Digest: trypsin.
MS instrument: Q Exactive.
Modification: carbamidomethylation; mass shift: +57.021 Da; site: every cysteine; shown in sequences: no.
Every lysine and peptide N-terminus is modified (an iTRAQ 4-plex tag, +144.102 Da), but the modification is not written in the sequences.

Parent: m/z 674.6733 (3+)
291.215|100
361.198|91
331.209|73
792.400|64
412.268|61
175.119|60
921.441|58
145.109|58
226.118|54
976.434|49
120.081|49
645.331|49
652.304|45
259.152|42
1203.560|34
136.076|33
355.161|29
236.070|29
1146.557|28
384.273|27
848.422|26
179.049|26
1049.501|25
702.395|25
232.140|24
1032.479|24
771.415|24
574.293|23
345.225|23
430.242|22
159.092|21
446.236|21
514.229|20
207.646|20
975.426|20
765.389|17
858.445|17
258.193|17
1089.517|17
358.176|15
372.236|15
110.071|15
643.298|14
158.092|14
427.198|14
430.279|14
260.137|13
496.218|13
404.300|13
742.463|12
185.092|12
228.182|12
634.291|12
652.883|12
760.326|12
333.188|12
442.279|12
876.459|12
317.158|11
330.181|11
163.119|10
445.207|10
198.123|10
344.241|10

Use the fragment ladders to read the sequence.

Since the precursor at m/z 674.6733 has charge 3+, its neutral mass is 2020.998 Da.

y-ion ladder, read starting at the C-terminus, from H2O plus a proton (19.018):
y1 175.119: +156.101 = R
y2 232.140: +57.021 = G
y3 331.209: +99.069 = V
y4 446.236: +115.027 = D
y5 574.293: +128.057 = Q
y6 645.331: +71.038 = A
y7 792.400: +147.069 = F
y8 921.441: +129.041 = E
y9 1049.501: +128.060 = Q
y10 1146.557: +97.056 = P
How far from the last y ion to MH+? 875.45 = a gap of unknown composition

b series, reading in from the N-terminus, initial value a proton (1.007):
b1 258.193: +257.186 = L/I with the terminal +144.10
b2 345.225: +87.032 = S
b3 442.279: +97.054 = P
b5 702.395: +260.116 = possibly L/I + M(+15.99), or P + Y (order not shown)
b7 876.459: +174.064 = tentatively S + S

That gives LSP[260.116][174.064]PQEFAQDVGR; these steps do not settle the rest. Leu and Ile weigh the same, so both are written L.

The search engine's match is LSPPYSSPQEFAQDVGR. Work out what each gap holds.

260.116 = PY (calculated 260.116)
174.064 = SS (calculated 174.064)
The peptide's calculated mass is 2020.998 Da.

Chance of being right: 0.99
Interpreted peaks:
| m/z | ion |
|---|---|
| 331.209 | y3 |
| 792.400 | y7 |
| 175.119 | y1 |
| 921.441 | y8 |
| 145.109 | tag ion |
| 226.118 | internal-PQ |
| 120.081 | immonium F |
| 645.331 | y6 |
| 652.304 | y12-NH3++ |
| 136.076 | immonium Y |
| 355.161 | internal-PQE |
| 1146.557 | y10 |
| 1049.501 | y9 |
| 702.395 | b5 |
| 232.140 | y2 |
| 1032.479 | y9-NH3 |
| 771.415 | b6-H2O |
| 574.293 | y5 |
| 345.225 | b2 |
| 446.236 | y4 |
| 858.445 | b7-H2O |
| 258.193 | b1 |
| 358.176 | internal-PPY |
| 158.092 | y1-NH3 |
| 185.092 | internal-SP |
| 442.279 | b3 |
| 876.459 | b7 |
| 445.207 | internal-SPPY |
| 198.123 | internal-PQ-CO |